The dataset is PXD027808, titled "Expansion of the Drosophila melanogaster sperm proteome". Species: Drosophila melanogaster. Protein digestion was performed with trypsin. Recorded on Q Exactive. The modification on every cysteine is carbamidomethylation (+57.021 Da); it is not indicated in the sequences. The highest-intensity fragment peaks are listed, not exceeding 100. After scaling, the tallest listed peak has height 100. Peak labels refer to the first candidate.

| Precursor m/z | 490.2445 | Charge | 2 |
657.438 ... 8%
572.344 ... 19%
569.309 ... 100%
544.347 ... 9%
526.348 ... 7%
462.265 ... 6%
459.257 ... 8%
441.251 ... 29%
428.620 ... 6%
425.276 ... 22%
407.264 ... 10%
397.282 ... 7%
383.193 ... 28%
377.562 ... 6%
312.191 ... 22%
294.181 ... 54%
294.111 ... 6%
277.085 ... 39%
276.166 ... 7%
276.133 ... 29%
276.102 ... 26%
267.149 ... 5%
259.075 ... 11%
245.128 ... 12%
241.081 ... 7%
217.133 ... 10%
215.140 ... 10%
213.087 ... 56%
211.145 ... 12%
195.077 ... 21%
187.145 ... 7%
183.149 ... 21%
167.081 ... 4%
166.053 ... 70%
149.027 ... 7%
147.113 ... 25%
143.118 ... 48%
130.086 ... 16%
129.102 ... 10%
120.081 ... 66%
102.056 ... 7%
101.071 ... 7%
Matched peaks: 147.113 is y1+ +K | 294.181 is y2+ +F | 441.251 is y3+ +F | 569.309 is y5+ +GA | 241.081 is b2+ +(-17.03)-QE | 129.102 is y1-H2O+ | 130.086 is y1-NH3+ | 213.087 is a2+ | 276.133 is internal GAF | 101.071 is imm(Q) | 102.056 is imm(E) | 120.081 is imm(F)
Assignment: (-17.03)-QEGIGAFFK
Confidence in the match: 90%
Modifications: cyclisation to pyroglutamate on the N-terminus; Formula: C47H66N10O13; Precursor error: -6.8 ppm; Intensity explained: 46%; Cleavages seen: 5 of 8; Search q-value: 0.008; Stretches of unproven order: Q1-E2, G3-I4, G5-A6